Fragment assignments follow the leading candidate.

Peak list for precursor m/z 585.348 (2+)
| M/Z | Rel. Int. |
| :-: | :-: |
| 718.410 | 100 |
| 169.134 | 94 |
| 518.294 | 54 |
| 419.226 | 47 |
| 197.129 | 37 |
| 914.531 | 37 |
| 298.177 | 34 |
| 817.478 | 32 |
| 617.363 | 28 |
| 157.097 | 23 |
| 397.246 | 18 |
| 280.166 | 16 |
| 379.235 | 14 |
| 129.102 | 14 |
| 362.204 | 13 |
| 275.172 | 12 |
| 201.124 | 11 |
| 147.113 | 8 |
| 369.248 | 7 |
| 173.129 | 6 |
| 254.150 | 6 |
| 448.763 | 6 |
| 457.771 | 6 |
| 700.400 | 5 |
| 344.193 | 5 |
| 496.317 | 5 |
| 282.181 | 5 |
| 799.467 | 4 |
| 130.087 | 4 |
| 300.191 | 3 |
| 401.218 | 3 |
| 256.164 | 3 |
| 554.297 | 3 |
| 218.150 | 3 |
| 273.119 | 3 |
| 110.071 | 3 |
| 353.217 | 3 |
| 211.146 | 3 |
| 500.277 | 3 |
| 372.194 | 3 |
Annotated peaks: 129.102 a2; 130.087 y1-NH3; 147.113 y1; 157.097 b2; 169.134 int VP-CO; 197.129 int VP; 201.124 y2-NH3; 218.150 y2; 254.150 int GVP; 256.164 b3; 273.119 int GSGA; 275.172 y3; 280.166 int PVT-H2O; 282.181 int VTV-H2O; 298.177 int PVT; 300.191 int VTV; 344.193 y4-H2O; 353.217 b4; 362.204 y4; 397.246 int VPVT; 401.218 y5-H2O; 419.226 y5; 448.763 y10-H2O 2+; 457.771 y10 2+; 518.294 y6; 617.363 y7; 700.400 y8-H2O; 718.410 y8; 799.467 y9-H2O; 817.478 y9; 914.531 y10
Putative IDs: {"VGVPVTVVGSGAK": "99%"}
Intensity explained: 93%

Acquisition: The biological source of the sample is Haloferax volcanii. Recorded for this sample: material: cytoplasmic extract, nickel affinity eluate; extract: His6-tag co-affinity isolation, tryptic digest. Protein digestion was performed with trypsin. These are HCD spectra acquired on LTQ Orbitrap Velos.